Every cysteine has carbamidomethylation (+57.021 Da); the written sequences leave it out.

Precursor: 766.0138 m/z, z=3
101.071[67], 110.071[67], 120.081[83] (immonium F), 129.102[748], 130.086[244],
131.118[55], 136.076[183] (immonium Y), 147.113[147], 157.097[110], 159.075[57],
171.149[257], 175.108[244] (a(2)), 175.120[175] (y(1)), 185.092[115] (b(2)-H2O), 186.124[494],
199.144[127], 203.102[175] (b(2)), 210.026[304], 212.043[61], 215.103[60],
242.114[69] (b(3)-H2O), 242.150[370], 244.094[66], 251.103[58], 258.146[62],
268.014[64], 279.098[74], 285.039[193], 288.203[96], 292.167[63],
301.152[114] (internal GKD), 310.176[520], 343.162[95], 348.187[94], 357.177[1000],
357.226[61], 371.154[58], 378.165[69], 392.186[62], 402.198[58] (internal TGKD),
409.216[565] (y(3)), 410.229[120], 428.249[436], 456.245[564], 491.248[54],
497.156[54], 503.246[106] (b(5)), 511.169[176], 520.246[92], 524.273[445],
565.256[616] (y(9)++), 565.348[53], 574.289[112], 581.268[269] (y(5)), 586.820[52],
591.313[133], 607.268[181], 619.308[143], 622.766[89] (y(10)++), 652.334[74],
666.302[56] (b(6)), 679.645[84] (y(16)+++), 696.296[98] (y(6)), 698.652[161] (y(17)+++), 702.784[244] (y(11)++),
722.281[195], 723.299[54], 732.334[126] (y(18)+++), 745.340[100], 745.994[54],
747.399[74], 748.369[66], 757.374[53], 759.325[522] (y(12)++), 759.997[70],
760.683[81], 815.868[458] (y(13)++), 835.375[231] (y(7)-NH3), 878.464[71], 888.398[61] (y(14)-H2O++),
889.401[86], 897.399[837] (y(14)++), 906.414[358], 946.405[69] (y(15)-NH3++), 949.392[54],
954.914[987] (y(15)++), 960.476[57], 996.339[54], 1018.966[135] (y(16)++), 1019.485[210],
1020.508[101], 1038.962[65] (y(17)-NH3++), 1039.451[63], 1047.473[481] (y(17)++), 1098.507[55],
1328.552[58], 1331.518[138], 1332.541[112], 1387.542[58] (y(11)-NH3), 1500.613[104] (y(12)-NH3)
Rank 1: TTGKDYLLCDYNRDGDSFR, confident, 99%
Modifications: only the fixed ones; Error: -1.3 ppm; Share of listed intensity explained: 42%; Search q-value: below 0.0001; Protein match: F-actin-capping protein subunit beta (DPMN_120165, A0A9D4GMS8); Position in protein: 54-72; Neutral mass: 2295.020 Da; Residues the ladder does not order: Y11-R13, G15-D16, S17-F18

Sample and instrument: Organism(s): Dreissena rostriformis bugensis. Conditions of this sample: material: digestive gland. Protein digestion was performed with trypsin. Note that the instrument was Q Exactive HF-X.